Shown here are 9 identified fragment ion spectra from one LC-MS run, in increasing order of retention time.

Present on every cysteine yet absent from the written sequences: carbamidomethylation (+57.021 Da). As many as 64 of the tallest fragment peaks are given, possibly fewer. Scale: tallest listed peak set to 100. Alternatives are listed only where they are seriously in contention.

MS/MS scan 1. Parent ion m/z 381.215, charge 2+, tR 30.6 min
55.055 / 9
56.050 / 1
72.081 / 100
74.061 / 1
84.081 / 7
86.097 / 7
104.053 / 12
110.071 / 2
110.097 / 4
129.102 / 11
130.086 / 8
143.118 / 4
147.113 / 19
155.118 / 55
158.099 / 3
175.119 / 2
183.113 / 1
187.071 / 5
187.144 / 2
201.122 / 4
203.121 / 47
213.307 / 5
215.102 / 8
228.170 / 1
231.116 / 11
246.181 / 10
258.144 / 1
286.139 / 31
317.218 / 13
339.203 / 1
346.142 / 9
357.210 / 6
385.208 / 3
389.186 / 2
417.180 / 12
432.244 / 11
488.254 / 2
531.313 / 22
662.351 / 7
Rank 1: VMVDAVK (confidence 99%)
Fragment annotation:
72.081: imm(V)
84.081: imm(K-NH3)
104.053: imm(M)
129.102: y1-H2O
130.086: y1-NH3
147.113: y1
187.071: internal DA
203.121: a2
215.102: internal VD
228.170: y2-H2O
231.116: b2
246.181: y2
286.139: internal VDA
317.218: y3
346.142: internal MVD
385.208: internal VDAV
417.180: internal MVDA
432.244: y4
531.313: y5
662.351: y6

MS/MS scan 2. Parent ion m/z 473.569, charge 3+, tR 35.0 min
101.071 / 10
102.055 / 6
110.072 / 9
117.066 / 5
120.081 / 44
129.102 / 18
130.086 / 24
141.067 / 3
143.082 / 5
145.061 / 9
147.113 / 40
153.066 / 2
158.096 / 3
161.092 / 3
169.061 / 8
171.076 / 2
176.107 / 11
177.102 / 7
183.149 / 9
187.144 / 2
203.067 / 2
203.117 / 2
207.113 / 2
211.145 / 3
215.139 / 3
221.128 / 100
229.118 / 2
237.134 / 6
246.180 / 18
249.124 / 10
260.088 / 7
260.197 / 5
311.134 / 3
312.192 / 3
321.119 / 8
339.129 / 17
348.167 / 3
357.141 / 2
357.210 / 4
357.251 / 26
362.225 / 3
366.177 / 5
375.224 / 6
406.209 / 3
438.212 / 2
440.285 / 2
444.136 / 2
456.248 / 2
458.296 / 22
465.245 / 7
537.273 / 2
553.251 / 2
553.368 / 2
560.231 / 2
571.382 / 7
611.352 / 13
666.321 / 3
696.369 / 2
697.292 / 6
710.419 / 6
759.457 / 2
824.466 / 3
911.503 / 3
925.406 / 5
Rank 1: TFSGDSNVHVEVK (confidence 99%)
Fragment annotation:
102.055: imm(E)
110.072: imm(H)
117.066: internal SG-CO
120.081: imm(F)
129.102: y1-H2O
130.086: y1-NH3
145.061: internal SG
147.113: y1
203.067: internal DS
221.128: a2
229.118: internal VE
237.134: internal VH
246.180: y2
249.124: b2
260.088: internal SGD
348.167: internal HVE-H2O
357.210: y3-H2O
366.177: internal HVE
375.224: y3
438.212: internal SNVH
456.248: y8(2+)
465.245: internal VHVE
611.352: y5
710.419: y6
824.466: y7
911.503: y8

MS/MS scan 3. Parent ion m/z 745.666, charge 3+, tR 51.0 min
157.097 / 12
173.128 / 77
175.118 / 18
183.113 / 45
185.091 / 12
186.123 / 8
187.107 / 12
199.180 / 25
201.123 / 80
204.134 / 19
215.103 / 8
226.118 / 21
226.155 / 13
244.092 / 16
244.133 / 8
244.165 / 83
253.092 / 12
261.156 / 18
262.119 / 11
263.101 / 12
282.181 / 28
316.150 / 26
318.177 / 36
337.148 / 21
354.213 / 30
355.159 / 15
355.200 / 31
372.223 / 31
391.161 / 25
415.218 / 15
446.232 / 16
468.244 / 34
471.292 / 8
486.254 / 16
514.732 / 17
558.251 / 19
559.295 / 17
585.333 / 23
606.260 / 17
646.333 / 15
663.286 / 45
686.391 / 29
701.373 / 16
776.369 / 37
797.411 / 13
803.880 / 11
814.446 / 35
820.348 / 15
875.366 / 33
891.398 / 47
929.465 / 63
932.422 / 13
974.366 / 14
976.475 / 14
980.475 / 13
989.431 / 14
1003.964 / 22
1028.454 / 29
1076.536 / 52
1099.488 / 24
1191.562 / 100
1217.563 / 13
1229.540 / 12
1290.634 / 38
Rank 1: EDKIFNEMEAHDLGCGAGGGK (confidence 99%)
Fragment annotation:
186.123: y2-H2O
187.107: y2-NH3
204.134: y2
244.133: y3-NH3
261.156: y3
318.177: y4
355.159: b3-H2O
391.161: internal FNE
446.232: y6
468.244: b4-H2O
486.254: b4
514.732: y11(2+)
606.260: y7
663.286: y8
776.369: y9
875.366: y17(2+)
891.398: y10
989.431: b8-H2O
1028.454: y11
1099.488: y12

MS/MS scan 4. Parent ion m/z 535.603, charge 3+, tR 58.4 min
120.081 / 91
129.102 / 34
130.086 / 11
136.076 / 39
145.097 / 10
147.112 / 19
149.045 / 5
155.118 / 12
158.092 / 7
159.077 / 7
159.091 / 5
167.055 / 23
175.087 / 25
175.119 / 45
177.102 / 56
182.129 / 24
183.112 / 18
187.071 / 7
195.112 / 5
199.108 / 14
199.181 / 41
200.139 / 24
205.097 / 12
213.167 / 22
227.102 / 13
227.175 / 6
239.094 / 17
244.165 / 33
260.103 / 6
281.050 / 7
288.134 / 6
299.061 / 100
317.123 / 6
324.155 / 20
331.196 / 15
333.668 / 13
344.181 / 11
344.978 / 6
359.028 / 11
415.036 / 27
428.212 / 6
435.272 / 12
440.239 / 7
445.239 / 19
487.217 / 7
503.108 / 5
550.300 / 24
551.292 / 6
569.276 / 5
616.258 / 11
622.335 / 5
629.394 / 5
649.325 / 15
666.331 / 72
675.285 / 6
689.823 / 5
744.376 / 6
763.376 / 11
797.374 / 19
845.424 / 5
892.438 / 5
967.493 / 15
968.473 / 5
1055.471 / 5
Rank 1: LLPPEYENGFNSPK (confidence 99%)
Fragment annotation:
120.081: imm(F)
129.102: y1-H2O
130.086: y1-NH3
136.076: imm(Y)
147.112: y1
199.181: a2
227.175: b2
244.165: y2
324.155: internal PPE
331.196: y3
428.212: y4-NH3
445.239: y4
487.217: internal PPEY
616.258: internal PPEYE
649.325: y6
689.823: y12(2+)
763.376: y7
1055.471: y9

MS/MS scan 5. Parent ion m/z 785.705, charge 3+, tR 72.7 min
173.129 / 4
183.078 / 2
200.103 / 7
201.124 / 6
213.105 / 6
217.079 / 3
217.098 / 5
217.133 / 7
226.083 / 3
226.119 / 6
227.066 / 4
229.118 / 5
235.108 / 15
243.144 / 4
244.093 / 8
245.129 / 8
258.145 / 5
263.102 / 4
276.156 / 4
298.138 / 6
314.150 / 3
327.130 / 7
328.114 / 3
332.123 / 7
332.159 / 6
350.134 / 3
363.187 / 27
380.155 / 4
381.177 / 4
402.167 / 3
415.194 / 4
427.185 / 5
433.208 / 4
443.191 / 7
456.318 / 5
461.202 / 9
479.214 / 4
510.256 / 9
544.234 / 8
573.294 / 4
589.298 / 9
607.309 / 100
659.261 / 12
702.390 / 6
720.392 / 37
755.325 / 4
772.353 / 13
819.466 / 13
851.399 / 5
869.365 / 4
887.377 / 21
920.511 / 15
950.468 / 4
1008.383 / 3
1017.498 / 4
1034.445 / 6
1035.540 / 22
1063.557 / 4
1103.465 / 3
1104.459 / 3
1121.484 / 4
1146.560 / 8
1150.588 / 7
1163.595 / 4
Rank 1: GDNKEDIDFSAQDTVLPFSEK (confidence 99%)
Fragment annotation:
173.129: internal TV-CO
200.103: internal AQ
201.124: internal TV
217.098: internal FS-H2O
217.133: internal PF-CO
229.118: internal DI
235.108: internal FS
243.144: internal NK
244.093: internal QD
245.129: internal PF
258.145: y2-H2O
263.102: internal DF
276.156: y2
314.150: internal PFS-H2O
332.123: internal DFS-H2O
332.159: internal PFS
350.134: internal DFS
363.187: y3
415.194: b4
461.202: internal PFSE
510.256: y4
544.234: b5
573.294: y10-H2O(2+)
589.298: y5-H2O
607.309: y5
659.261: b6
702.390: y6-H2O
720.392: y6
755.325: b7-NH3
772.353: b7
819.466: y7
869.365: b8-H2O
887.377: b8
920.511: y8
1034.445: b9
1035.540: y9
1103.465: b10-H2O
1104.459: b10-NH3
1121.484: b10
1146.560: y10-NH3
1163.595: y10

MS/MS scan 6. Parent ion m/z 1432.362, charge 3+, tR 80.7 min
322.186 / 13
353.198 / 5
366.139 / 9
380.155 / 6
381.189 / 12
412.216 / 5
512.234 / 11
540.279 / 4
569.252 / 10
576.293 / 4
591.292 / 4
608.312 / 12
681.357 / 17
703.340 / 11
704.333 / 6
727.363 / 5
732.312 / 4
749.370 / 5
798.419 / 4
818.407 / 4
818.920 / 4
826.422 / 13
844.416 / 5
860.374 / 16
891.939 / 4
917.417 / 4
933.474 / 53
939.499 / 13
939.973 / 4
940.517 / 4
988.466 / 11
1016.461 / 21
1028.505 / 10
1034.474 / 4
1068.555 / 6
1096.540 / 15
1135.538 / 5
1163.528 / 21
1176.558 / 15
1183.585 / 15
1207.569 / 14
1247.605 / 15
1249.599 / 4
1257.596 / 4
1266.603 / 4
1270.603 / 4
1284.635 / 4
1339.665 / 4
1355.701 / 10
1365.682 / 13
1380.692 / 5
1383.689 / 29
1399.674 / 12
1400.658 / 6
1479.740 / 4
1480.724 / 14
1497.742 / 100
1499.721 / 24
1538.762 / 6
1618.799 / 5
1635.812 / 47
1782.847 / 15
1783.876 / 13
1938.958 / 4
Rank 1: LHAPNGHVLEDTVNPPWMGYQGVFPGTGVQYPLDQNLPH (confidence 90%)
Fragment annotation:
322.186: b3
381.189: internal PPW
412.216: internal TVNP
512.234: internal PPWM
540.279: internal PGTGVQ
569.252: internal PPWMG
591.292: y5-NH3
608.312: y5
681.357: internal PLDQNL
727.363: b7
732.312: internal PPWMGY
749.370: b14(2+)
818.407: y15(2+)
826.422: b8
891.939: y16(2+)
933.474: y8
939.499: b9
1068.555: b10
1096.540: y9
1135.538: y21-NH3(2+)
1183.585: b11
1207.569: b22(2+)
1266.603: b12-H2O
1284.635: b12
1355.701: a13
1365.682: b13-H2O
1380.692: y12
1383.689: b13
1399.674: y25(2+)
1479.740: b14-H2O
1480.724: b14-NH3
1497.742: b14
1538.762: y14
1618.799: y15-NH3
1635.812: y15
1782.847: y16
1938.958: y18

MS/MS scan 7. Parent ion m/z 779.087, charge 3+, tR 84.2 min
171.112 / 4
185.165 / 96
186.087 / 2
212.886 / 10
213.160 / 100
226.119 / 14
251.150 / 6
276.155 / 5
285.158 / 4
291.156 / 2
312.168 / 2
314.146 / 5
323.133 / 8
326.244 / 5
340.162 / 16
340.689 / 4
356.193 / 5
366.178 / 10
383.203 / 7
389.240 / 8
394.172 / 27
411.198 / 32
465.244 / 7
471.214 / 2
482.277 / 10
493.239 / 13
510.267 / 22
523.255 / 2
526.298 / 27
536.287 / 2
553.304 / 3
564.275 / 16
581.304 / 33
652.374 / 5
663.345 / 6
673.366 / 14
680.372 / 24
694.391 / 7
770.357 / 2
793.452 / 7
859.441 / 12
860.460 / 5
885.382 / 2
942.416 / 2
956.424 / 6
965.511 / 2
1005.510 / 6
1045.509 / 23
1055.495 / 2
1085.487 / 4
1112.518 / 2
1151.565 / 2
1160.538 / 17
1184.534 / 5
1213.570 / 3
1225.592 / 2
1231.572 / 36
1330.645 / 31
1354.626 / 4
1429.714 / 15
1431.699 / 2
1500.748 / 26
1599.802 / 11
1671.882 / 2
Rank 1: VIIPGANAVAVVADGEWFHLEK (confidence 99%)
Fragment annotation:
171.112: internal AV
185.165: a2
186.087: internal AN
213.160: b2
226.119: internal PGA
251.150: internal HL
276.155: y2
285.158: internal NAV
314.146: internal GANA
326.244: b3
340.162: internal PGAN
356.193: internal ANAV
389.240: y3
411.198: internal PGANA
471.214: internal WFH
510.267: internal PGANAV
523.255: y8(2+)
526.298: y4
673.366: y5
859.441: y6
1005.510: y19(2+)
1045.509: y8
1160.538: y9
1213.570: y10-H2O
1231.572: y10
1330.645: y11
1429.714: y12
1500.748: y13

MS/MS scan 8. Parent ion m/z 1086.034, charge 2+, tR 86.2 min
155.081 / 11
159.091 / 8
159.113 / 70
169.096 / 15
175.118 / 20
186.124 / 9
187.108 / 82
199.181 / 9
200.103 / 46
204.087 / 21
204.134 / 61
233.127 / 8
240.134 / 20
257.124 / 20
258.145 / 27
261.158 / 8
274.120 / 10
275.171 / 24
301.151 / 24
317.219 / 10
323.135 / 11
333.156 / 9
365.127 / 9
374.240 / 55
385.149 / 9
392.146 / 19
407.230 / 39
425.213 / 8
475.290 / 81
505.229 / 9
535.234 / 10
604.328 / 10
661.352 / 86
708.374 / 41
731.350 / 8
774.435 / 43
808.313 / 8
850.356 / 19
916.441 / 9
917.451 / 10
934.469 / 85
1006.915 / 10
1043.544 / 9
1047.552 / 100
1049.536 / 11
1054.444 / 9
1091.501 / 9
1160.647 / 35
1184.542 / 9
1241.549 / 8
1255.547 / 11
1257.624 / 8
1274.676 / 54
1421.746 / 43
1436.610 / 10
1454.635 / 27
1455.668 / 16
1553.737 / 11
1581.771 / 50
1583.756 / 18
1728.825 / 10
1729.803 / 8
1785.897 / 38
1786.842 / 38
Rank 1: SVAQGFCFNILCLGETGIGK (confidence 99%)
Fragment annotation:
159.113: a2
169.096: b2-H2O
186.124: y2-H2O
187.108: b2
200.103: internal AQ
204.134: y2
240.134: b3-H2O
257.124: internal AQG
258.145: b3
274.120: internal LC
317.219: y3
333.156: internal QGF
365.127: internal GFC
374.240: y4
425.213: b5-H2O
475.290: y5
535.234: internal CFNI
604.328: y6
661.352: y7
774.435: y8
934.469: y9
1047.552: y10
1160.647: y11
1274.676: y12
1421.746: y13
1581.771: y14

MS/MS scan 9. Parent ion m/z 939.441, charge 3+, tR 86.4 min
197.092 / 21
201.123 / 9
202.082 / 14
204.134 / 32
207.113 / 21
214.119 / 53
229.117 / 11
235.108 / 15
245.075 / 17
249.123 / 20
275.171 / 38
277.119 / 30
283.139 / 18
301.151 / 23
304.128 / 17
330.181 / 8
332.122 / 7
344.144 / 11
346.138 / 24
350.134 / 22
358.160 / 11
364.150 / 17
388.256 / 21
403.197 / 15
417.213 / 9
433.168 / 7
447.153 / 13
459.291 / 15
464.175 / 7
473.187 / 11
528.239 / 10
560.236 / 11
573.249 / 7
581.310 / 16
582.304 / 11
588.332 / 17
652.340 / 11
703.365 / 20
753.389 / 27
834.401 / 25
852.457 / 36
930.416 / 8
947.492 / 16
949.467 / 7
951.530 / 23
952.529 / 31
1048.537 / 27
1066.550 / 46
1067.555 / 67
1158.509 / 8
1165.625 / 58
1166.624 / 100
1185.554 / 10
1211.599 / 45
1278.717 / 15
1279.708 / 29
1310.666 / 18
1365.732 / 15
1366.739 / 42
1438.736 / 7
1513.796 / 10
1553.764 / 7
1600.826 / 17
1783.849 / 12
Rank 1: VNSFDLDEIDDDKVYTLMDEALAGK (confidence 99%)
Fragment annotation:
197.092: b2-NH3
204.134: y2
214.119: b2
275.171: y3
283.139: b3-H2O
301.151: b3
332.122: internal SFD-H2O
344.144: internal DLD
350.134: internal SFD
358.160: internal LDE
388.256: y4
447.153: internal MDEA
459.291: y5
464.175: internal NSFD
473.187: internal DLDE
588.332: y6
703.365: y7
834.401: y8
947.492: y9
1048.537: y10
1211.599: y11
1310.666: y12
1553.764: y14
1783.849: y16
Apparently also in the isolation window: FESFSIVDVVTAGYSVR (2+, m/z 938.48): b2 277.119, b3 364.150, y6 652.340, y7 753.389, y8 852.457, y9 951.530, y10 1066.550, y11 1165.625, y13 1365.732

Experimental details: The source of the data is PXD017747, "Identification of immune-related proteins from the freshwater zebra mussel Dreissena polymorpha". Sample origin: Dreissena polymorpha. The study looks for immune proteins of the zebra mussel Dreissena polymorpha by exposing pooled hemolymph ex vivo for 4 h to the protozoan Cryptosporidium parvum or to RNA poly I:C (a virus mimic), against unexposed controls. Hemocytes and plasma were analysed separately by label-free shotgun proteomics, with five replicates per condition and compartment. Enzymatic digestion was performed using trypsin. The peptides were measured on Q Exactive HF.